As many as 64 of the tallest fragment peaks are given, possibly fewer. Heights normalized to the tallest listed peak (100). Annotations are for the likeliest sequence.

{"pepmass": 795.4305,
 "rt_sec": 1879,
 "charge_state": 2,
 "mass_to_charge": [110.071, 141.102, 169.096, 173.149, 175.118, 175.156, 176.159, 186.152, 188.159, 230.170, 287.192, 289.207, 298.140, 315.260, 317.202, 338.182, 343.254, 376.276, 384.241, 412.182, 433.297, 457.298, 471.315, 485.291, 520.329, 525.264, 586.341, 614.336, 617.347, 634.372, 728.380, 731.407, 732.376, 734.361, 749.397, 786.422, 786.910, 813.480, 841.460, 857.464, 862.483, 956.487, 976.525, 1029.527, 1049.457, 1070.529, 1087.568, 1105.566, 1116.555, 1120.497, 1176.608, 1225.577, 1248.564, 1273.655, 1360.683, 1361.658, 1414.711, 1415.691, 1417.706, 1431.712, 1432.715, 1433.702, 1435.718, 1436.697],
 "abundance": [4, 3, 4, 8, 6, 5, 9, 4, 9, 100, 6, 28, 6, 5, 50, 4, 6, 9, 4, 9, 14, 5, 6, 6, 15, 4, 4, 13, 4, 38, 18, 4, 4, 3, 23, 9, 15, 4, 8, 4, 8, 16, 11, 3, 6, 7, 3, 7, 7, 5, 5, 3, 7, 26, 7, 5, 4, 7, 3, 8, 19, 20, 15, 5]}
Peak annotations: 376.28 y1, 433.30 y2, 520.33 y3, 634.37 y4, 749.40 y5, 862.48 y6, 976.53 y7, 1105.57 y8, 1176.61 y9, 1273.66 y10, 317.20 b1, 485.29 b3, 614.34 b4, 728.38 b5, 841.46 b6, 956.49 b7, 1070.53 b8, 617.35 y4-NH3, 732.38 y5-NH3, 1087.57 y8-H2O, 289.21 a1, 457.30 a3, 586.34 a4, 786.42 p-H2O++, 786.91 p-NH3++, 141.10 int(PA-CO), 169.10 int(PA), 298.14 int(PAE), 412.18 int(PAEN), 525.26 int(PAENI), 230.17 intact tag
Sequence: (tmt)-SPAENIDNSGK(tmt)
Match confidence: 0.99
Modified residues: a TMT 6/10/11-plex tag on the N-terminus and a TMT 6/10/11-plex tag on K11
Precursor mass error: +0.1 ppm
Bonds covered: 10 of 10
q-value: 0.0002
Source protein: Ankycorbin (Rai14, Q9EP71)
Stretches of unproven order: none

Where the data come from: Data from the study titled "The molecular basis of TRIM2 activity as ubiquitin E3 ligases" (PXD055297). Species in the dataset: Homo sapiens and Mus musculus. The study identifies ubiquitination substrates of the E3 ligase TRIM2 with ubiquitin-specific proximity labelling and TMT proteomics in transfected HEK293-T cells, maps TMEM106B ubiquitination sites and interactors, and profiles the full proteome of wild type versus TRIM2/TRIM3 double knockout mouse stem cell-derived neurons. Experimental condition: method: TMT isobaric labelling, high pH reversed-phase fractionation, nanoLC-MS/MS DDA; fraction: fraction 7. Peptides were generated by digestion with trypsin. Acquired with HCD fragmentation.